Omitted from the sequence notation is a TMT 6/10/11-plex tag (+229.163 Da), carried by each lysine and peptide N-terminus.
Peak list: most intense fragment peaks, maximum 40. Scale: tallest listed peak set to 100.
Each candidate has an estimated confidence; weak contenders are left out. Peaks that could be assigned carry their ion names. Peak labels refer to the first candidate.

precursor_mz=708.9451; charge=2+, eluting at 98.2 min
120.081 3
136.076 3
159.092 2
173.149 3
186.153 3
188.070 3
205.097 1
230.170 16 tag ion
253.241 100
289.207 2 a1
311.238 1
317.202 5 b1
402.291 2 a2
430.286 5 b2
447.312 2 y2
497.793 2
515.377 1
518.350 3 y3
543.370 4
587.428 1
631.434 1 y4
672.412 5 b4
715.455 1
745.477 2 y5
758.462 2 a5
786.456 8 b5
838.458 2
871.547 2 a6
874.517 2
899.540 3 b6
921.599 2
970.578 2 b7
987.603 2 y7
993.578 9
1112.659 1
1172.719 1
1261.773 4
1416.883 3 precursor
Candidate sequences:
1. SLELNLAAK | 0.75
2. SLLENLAAK | 0.20
These differ by one swap of neighbours.
Measured neutral mass: 1415.876 Da

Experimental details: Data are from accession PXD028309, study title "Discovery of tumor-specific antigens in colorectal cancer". Species: Homo sapiens. Digest: trypsin. Instrument = Orbitrap Exploris 480.